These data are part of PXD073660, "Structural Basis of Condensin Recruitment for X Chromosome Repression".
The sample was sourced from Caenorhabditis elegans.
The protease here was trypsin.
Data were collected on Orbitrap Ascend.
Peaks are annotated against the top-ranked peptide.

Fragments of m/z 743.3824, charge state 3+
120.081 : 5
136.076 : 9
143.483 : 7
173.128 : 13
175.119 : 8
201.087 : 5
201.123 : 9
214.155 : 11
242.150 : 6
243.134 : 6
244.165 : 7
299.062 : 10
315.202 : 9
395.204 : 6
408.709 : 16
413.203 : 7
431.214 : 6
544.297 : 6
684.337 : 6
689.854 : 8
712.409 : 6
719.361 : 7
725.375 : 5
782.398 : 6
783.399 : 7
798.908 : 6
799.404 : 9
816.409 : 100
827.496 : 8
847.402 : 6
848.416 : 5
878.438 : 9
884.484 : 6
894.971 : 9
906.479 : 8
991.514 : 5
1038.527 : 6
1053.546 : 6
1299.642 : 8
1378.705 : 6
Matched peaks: 175.119 [y1 +R] | 1378.705 [y11] | 689.854 [y11²⁺] | 725.375 [y12²⁺ +A] | 798.908 [y13²⁺ +F] | 242.150 [b2 +(cam)-AI] | 214.155 [a2] | 120.081 [Imm-F] | 136.076 [Imm-Y] | 799.404 [y13²⁺+i]
Top candidate: (cam)-AIQYVFAPDVM(ox)EKDFLLR (confidence 35%)